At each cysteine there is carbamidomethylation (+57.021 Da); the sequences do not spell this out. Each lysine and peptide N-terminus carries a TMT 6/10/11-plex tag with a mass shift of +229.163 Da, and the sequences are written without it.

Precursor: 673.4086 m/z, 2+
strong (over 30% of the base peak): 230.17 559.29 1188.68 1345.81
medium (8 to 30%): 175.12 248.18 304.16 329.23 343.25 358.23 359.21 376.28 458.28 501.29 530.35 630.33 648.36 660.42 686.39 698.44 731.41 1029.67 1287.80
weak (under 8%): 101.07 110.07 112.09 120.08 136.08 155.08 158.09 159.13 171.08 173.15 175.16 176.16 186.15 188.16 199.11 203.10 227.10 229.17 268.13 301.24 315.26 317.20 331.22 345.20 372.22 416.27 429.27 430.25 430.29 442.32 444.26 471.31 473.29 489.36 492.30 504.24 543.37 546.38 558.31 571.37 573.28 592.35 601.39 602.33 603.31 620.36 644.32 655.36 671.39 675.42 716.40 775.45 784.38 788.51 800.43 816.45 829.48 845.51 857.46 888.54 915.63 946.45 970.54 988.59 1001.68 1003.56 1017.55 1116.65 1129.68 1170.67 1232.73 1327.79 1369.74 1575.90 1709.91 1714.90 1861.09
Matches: {"QAEIEGLK": 0.90}
Formula: C54[13C]8H106N12[15N]2O18 | Intensity explained: 34% | Cleavages seen: 7 of 7 | From protein: Keratin, type II cytoskeletal 8 (KRT8, P05787) | Location: 318-325 | Order not shown by the fragments: none
Labelled peaks:
m/z 101.07: imm. Q
m/z 230.17: cleaved tag
m/z 358.23: b1+
m/z 376.28: y1+
m/z 429.27: b2+
m/z 489.36: y2+
m/z 546.38: y3+
m/z 558.31: b3+
m/z 671.39: b4+
m/z 675.42: y4+
m/z 788.51: y5+
m/z 800.43: b5+
m/z 857.46: b6+
m/z 970.54: b7+
m/z 988.59: y7+
m/z 1345.81: precursor+

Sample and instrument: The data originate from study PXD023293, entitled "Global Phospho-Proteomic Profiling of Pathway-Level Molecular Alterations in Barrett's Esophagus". The specimen is from Homo sapiens. Sample details: material: esophageal biopsy; multiplexed: Barrett's esophagus, paired adjacent normal and non-Barrett's control biopsies. Proteolysis: trypsin. What were the spectra measured on? Q Exactive HF-X. Note that fragments of known charge are reported as if singly charged.